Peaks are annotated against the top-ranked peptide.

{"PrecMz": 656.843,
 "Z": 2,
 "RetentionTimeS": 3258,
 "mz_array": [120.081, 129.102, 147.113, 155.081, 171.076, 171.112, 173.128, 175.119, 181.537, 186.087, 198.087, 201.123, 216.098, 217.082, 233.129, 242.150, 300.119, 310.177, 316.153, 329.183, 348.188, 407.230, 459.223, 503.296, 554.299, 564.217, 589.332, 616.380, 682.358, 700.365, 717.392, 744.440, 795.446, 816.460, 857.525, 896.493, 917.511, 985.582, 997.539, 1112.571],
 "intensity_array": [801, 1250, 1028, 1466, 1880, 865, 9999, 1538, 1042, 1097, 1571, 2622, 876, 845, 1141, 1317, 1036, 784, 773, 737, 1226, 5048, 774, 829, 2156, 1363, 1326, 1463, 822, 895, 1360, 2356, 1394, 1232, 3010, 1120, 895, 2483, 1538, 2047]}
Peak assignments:
- 147.113: y1 +K
- 310.177: y2 +Y
- 407.230: y3 +P
- 554.299: y4 +F
- 682.358: y5 +Q
- 795.446: y6 +L
- 896.493: y7 +T
- 997.539: y8 +T
- 1112.571: y9 +D
- 201.123: b2 +SL
- 316.153: b3 +D
- 129.102: y1-18
- 173.128: a2
- 217.082: int DT
- 242.150: int LQ
- 120.081: imm. F
Best candidate: SLDTTLQFPYK
Estimated probability: 99%
Modifications: none; Elemental formula: C61H93N13O19; Calculated mass: 1311.6711 Da; Share of listed intensity explained: 51%; Bond coverage: 9 of 10; Protein match: Proto-oncogene vav (Vav1, P27870); Organism: Mus musculus; Precursor neutral mass: 1311.671 Da; Order taken from the database: S1-L2
Likely also present: GSALQLQLSQLR, charge 2, m/z 657.38; its peaks: y1 175.119, b3 216.098, b4 329.183, y4 503.296, y5 616.380, y6 744.440, y7 857.525, y8 985.582

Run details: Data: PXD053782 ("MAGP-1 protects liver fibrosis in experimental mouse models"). Source organism: Mus musculus. Recorded for this sample: material: liver extracellular matrix scaffold; genotype: wild type (Mfap2+/+ littermate); treatment: carbon tetrachloride (CCl4) injection; time: 8 weeks of CCl4; extract: decellularized insoluble matrix, in-solution digest. Proteolysis was carried out with trypsin. Acquisition details: instrument LTQ Orbitrap Elite, fragmentation HCD.